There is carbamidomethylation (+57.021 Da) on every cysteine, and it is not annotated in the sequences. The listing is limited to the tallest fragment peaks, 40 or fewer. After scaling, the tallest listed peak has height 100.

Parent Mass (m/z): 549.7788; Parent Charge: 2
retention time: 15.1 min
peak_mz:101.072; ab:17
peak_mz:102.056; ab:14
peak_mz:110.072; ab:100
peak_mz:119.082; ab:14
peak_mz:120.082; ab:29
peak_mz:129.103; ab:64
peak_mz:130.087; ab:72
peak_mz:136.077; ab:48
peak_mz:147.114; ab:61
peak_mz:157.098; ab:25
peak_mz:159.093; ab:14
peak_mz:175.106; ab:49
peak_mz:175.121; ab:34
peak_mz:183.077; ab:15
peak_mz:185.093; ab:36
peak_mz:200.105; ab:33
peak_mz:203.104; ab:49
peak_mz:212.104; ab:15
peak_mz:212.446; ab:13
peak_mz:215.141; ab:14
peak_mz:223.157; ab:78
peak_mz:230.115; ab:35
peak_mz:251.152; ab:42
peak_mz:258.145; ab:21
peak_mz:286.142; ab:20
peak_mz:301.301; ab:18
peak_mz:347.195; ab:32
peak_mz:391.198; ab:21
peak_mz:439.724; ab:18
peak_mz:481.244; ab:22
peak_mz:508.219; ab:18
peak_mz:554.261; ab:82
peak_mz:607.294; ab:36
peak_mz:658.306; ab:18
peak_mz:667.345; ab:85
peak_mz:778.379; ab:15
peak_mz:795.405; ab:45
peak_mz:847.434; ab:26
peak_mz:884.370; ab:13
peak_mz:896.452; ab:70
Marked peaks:
mz,ion
175.121,y1 +R
391.198,y3 +TD
554.261,y4 +Y
667.345,y5 +L
795.405,y6 +Q
896.452,y7 +T
203.104,b2 +TT
778.379,y6-NH3
439.724,y7-H2O++
185.093,b2-H2O
286.142,b3-H2O
212.104,TQ-H2O internal
230.115,TQ internal
101.072,Q immonium
136.077,Y immonium
Match: TTTQLYTDR, 0.99
Formula: C46H75N13O18 | Calculated monoisotopic mass: 1097.5353 Da | Precursor mass error: +7.0 ppm | Intensity explained: 41% | Protein: Transforming growth factor-beta-induced protein ig-h3 (TGFBI, Q15582) | Residues: 116-124 | Observed mass: 1097.543 Da | Specificity: one end was not made by the enzyme

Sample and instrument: Species of origin: Homo sapiens. Sample conditions: material: explant culture medium; clinical group: normal (Collins grade 0-1); treatment: mechanical injury + TNF-alpha/IL-6/sIL-6R; dose: 60% strain impact; 25 ng/mL TNF-alpha + 50 ng/mL IL-6 + 250 ng/mL sIL-6R; time: pooled medium days 3-21; medium: low-glucose phenol red-free DMEM. Cleavage enzyme: trypsin. Recorded with HCD fragmentation (instrument: Q Exactive HF-X).